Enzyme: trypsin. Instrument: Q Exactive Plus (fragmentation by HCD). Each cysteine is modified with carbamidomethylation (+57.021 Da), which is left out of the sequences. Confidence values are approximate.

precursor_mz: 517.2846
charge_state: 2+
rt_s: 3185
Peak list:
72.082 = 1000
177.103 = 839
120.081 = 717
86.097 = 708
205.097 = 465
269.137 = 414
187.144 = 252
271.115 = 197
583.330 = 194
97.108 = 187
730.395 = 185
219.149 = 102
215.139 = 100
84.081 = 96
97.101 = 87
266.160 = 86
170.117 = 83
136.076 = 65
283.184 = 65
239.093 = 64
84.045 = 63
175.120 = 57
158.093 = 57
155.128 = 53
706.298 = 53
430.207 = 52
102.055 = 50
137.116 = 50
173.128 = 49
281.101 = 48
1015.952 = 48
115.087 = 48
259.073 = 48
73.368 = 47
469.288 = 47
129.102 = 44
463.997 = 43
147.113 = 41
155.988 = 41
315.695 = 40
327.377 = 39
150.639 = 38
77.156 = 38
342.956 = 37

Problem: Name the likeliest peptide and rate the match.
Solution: {"GFVFNSVQK(+8)": "99%"}

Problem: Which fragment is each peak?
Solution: 72.082 -> immonium V, 177.103 -> a2, 120.081 -> immonium F, 205.097 -> b2, 583.330 -> y5, 730.395 -> y6, 266.160 -> y2-NH3, 283.184 -> y2, 84.045 -> immonium Q-NH3, 155.128 -> y1, 137.116 -> y1-H2O, 469.288 -> y4

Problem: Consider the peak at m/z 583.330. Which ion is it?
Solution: The peak at m/z 583.330 is assigned to y5, which represents the last 5 residues (NSVQK), charge 1+.

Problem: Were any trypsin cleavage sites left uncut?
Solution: It has none.

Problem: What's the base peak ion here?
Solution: m/z 72.082 is assigned as immonium V, that is, the immonium ion of valine.

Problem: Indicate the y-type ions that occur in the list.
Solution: y1, y2, y4, y5 and y6.